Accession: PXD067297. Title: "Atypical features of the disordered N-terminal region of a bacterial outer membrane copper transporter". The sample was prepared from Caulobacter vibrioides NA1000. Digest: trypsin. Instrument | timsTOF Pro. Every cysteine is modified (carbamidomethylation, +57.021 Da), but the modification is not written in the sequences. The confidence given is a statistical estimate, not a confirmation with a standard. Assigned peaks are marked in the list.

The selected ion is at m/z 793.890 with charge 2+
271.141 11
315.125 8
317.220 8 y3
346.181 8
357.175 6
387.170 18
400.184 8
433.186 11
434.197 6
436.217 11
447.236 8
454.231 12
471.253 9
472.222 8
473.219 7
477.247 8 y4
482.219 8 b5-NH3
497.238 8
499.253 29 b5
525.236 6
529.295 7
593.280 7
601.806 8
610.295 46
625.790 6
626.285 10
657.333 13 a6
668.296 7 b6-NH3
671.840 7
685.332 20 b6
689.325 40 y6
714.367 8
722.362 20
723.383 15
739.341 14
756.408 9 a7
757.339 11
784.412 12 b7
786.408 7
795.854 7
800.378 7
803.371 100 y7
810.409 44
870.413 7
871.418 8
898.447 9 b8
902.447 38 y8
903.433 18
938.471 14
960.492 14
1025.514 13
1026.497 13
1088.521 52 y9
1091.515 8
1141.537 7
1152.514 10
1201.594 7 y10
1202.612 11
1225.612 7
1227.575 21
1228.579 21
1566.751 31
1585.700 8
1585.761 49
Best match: AGEQLWVNPDCGLK, probability 0.99
Calculated mass: 1585.7559 Da; Bonds covered: 7 of 13; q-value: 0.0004; Cleavage: one end was not made by the enzyme; Order not fixed by the main ion series: A1-Q4, P9-D10, G12-K14